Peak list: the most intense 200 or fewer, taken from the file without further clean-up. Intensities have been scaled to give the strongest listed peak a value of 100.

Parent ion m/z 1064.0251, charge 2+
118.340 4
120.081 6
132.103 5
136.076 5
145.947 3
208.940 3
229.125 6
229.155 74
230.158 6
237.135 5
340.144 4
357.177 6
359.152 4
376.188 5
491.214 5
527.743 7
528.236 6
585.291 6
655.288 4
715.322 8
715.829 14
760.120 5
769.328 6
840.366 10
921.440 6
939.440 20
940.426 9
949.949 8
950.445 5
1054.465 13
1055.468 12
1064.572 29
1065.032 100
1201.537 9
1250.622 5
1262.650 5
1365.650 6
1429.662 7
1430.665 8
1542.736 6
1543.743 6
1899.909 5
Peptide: VHAM(ox)EANAVDFLDLLNEPL (confidence 98%)
Chemical formula: C94H147N23O31S
Monoisotopic mass: 2126.0354 Da
Precursor mass error: +0.1 ppm
Bond coverage: 11 of 18
From protein: MotA/TolQ/ExbB proton channel (Celly_2039, F0RDV0)
Position in protein: 212-230
Peptide ends: one end was not made by the enzyme
Fragment matches: 132.103 (y1); 229.155 (y2); 237.135 (b2); 655.288 (b6); 769.328 (b7); 840.366 (b8); 939.440 (b9); 1054.465 (b10); 527.743 (b10(2+)); 1201.537 (b11); 1429.662 (b13); 715.322 (b13(2+)); 1542.736 (b14); 949.949 (b17(2+)); 921.440 (b9-H2O); 1250.622 (b12-CH4SO); 1365.650 (b13-CH4SO); 357.177 (int. LNE); 376.188 (int. DFL); 491.214 (int. DFLD); 120.081 (immonium F); 230.158 (y2+i); 950.445 (b17(2+)+i); 1055.468 (b10+i); 1430.665 (b13+i); 1543.743 (b14+i)

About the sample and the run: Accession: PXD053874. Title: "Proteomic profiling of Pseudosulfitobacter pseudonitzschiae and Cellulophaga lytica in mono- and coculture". The study covers Cellulophaga lytica and Pseudosulfitobacter pseudonitzschiae. Sample details: material: cells from agar colonies; medium: RMAR agar (1.2% agar). Proteolysis: trypsin. MS2 spectra: HCD, acquired on Orbitrap Exploris 480.